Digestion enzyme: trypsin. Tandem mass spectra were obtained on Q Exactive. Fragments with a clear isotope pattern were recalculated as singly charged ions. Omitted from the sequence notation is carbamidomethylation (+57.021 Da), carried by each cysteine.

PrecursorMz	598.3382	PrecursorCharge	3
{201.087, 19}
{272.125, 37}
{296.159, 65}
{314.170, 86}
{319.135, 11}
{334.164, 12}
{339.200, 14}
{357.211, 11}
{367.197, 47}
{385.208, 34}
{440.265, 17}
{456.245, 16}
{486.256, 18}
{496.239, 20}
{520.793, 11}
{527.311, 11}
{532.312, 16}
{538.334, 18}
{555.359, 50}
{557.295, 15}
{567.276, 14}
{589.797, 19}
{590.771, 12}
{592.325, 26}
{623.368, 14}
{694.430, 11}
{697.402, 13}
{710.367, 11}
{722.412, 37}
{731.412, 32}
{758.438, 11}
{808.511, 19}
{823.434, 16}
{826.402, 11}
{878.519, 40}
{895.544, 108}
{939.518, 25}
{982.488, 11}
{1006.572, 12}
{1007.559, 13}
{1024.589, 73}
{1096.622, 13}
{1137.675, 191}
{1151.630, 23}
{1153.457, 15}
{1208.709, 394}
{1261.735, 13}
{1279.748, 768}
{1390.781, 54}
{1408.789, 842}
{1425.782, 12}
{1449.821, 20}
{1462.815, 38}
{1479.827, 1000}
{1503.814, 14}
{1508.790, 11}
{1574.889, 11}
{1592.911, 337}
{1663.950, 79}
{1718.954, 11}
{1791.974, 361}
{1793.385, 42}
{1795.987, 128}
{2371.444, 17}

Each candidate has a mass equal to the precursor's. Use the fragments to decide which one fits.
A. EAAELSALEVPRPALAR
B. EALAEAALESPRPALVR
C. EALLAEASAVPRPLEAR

EALAEAALESPRPALVR, option B.

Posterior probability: 99%
What each peak is:
  201.087 b2
  272.125 AEA internal
  296.159 b3-H2O
  314.170 b3
  357.211 a4
  367.197 b4-H2O
  385.208 b4
  496.239 b5-H2O
  538.334 y5-NH3
  555.359 y5
  567.276 b6-H2O
  694.430 y6-NH3
  731.412 y14-H2O^2
  808.511 y7
  878.519 y8-NH3
  895.544 y8
  1006.572 y9-H2O
  1007.559 y9-NH3
  1024.589 y9
  1137.675 y10
  1208.709 y11
  1261.735 y12-H2O
  1279.748 y12
  1390.781 y13-H2O
  1408.789 y13
  1479.827 y14
  1574.889 y15-H2O
  1592.911 y15
  1663.950 y16